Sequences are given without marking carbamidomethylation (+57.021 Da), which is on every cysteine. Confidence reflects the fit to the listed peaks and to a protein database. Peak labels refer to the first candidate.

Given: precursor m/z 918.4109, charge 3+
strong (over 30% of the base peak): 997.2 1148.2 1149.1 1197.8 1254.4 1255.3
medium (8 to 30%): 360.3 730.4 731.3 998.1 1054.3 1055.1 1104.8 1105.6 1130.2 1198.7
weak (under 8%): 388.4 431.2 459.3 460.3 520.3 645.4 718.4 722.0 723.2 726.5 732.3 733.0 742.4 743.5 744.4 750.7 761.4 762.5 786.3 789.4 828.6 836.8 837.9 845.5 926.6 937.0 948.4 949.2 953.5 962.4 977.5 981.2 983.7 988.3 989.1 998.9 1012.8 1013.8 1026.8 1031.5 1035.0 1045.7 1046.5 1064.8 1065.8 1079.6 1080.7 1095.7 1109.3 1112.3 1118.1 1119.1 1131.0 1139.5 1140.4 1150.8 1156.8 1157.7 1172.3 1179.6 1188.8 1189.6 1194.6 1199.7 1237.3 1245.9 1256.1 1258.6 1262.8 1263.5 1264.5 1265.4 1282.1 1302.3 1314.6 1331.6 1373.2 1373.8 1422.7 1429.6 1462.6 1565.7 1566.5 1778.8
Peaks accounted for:
y6+: 730.4
y9+ +SFD: 1079.6
y16++: 948.4
y17++ +P: 997.2
y18++ +N: 1054.3
y19++ +T: 1104.8
y20++ +S: 1148.2
y21++ +V: 1197.8
y22++ +L: 1254.4
b3+ +VM(ox)L: 360.3
b4+ +V: 459.3
b7+ +STN: 761.4
b18++: 1012.8
y11-NH3+: 1314.6
y19-H2O++: 1095.7
b7-H2O+: 743.5
a4+: 431.2
b4+ isotope: 460.3
y6+ isotope: 731.3
b7+ isotope: 762.5
Interpretation: VM(ox)LVSTNPGFNDMHDSFDPISEER (99%)
Mods: oxidation on M2; Intensity explained: 57%; Protein: Predicted hydrolase or acyltransferase (Bd3483, Q6MHQ7); Order not fixed by the main ion series: V1-M2, G9-D15, S16-D18, P19-R24

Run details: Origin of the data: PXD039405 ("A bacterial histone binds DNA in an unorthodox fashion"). Sample conditions: organism: Bdellovibrio bacteriovorus; material: cells; extract: sucrose gradient top fraction (soluble cytosolic proteins); method: LTQ Orbitrap Velos, CID, 120 min stepped gradient. Proteolysis: trypsin. Fragmented by CID. Fragment tolerance: 0.5 m/z.